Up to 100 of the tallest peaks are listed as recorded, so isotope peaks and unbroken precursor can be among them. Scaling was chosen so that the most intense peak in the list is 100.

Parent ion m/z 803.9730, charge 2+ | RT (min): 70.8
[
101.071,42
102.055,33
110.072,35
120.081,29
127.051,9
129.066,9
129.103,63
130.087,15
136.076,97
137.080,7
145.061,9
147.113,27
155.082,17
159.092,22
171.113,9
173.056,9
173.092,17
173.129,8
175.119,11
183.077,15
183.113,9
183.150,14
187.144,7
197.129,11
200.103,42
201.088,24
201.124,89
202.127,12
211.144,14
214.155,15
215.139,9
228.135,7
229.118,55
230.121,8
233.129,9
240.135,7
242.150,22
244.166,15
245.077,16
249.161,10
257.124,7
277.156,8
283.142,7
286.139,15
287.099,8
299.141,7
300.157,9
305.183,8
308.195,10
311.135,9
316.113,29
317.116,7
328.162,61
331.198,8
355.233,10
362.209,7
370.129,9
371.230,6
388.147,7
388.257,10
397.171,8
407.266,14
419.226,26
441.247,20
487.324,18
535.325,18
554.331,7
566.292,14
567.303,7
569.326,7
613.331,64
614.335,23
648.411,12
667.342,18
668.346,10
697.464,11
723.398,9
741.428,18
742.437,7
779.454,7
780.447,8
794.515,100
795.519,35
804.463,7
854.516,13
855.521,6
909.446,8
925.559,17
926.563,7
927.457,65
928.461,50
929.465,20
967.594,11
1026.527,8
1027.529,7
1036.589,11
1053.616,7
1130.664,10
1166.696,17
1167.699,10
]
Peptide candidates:
#1 AQQILQMPPIVQIK	almost certain, 99%
Intensity explained: 33%
Protein: GH07821p (mRpS22, Q9VAY9)
Location: 95-108
Neutral mass: 1605.931 Da
Residues the ladder does not order: A1-Q2, P9-I10, Q12-I13
Fragment matches: 147.113 y1+; 388.257 y3+; 487.324 y4+; 697.464 y6+; 794.515 y7+; 925.559 y8+; 1053.616 y9+; 1166.696 y10+; 200.103 b2+; 328.162 b3+; 441.247 b4+; 554.331 b5+; 129.103 y1-H2O+; 130.087 y1-NH3+; 371.230 y3-NH3+; 1036.589 y9-NH3+; 183.077 b2-NH3+; 311.135 b3-NH3+; 308.195 int PPI; 355.233 int QIL; 407.266 int PPIV; 535.325 int PPIVQ; 648.411 int PPIVQI; 101.071 imm(Q); 795.519 y7+ M+1; 926.563 y8+ M+1; 1167.699 y10+ M+1

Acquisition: The sample derives from Drosophila melanogaster. Digestion was done with trypsin. Instrument: Q Exactive (fragmentation by HCD).